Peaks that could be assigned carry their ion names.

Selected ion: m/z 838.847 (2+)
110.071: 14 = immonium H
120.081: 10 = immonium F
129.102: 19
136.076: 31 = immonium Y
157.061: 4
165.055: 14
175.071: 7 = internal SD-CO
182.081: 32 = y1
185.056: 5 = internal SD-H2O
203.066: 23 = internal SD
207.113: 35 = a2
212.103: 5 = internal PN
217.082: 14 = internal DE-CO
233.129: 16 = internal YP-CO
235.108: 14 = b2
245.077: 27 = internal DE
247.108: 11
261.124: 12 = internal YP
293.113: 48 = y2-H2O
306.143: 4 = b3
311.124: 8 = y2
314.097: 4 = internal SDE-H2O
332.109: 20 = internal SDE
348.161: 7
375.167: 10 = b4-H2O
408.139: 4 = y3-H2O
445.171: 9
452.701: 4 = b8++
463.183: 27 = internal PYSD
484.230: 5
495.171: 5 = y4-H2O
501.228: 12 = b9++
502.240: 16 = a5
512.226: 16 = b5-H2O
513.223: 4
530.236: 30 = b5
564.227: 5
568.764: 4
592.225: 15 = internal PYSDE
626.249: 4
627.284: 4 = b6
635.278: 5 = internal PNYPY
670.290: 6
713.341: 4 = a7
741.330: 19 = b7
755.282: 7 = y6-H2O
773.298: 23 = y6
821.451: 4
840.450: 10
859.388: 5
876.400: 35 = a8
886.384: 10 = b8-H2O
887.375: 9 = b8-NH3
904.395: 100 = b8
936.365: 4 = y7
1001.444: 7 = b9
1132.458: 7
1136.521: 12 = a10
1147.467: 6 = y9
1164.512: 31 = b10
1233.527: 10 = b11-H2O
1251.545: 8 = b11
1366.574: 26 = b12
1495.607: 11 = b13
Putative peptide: SFASHPNYPYSDEY (99%)
Modifications: none
Chemical formula: C77H97N17O26
Monoisotopic mass: 1675.6791 Da
Bonds covered: 11 of 13
Organism: Homo sapiens
Stretches of unproven order: S1-F2, S4-H5

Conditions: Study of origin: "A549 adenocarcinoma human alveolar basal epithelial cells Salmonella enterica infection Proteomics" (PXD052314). The study's record names Escherichia coli and Homo sapiens. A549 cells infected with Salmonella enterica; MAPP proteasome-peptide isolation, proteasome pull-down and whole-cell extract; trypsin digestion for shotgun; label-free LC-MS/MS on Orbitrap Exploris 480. Sample details: strain: A549; material: cells. Note that the peptides were measured with no protease digestion. Setup: Orbitrap Exploris 480, HCD.